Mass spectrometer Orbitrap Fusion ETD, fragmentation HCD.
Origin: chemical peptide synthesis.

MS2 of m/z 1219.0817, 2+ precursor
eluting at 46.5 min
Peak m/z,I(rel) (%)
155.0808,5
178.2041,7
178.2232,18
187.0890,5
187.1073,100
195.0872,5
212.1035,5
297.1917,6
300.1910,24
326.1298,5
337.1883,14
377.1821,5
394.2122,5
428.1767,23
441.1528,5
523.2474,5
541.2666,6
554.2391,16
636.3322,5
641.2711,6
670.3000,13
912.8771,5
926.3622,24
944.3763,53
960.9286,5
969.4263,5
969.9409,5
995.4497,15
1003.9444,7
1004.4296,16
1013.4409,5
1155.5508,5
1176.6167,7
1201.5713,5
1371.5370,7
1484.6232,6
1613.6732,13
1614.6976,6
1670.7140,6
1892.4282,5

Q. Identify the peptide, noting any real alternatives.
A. GHMDLSSSEPSQDIEGPGLSILPA
Confidence: 0.99
Other candidates: none

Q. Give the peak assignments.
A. 155.0808 int. GP, 187.1073 y2, 195.0872 b2, 212.1035 int. GPG, 300.1910 y3, 326.1298 b3, 428.1767 int. PSQD, 441.1528 b4, 541.2666 int. PSQDI, 554.2391 b5, 641.2711 b6, 670.3000 int. PSQDIE, 912.8771 b18++, 926.3622 b9-H2O, 944.3763 b9, 960.9286 b19-NH3++, 969.4263 b19++, 969.9409 b19++ iso1, 1003.9444 b20-H2O++, 1004.4296 b20-NH3++, 1371.5370 b13, 1484.6232 b14, 1613.6732 b15, 1614.6976 b15 iso1, 1670.7140 b16

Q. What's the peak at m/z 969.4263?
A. m/z 969.4263 is labelled b19++, which refers to the first 19 residues (GHMDLSSSEPSQDIEGPGL), charge 2+.

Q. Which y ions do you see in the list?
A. y2 and y3.

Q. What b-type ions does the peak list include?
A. b2, b3, b4, b5, b6, b9, b13, b14, b15, b16, b18 and b19.

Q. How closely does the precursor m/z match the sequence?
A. Theoretical m/z = 1219.0812, thus error = +0.4 ppm.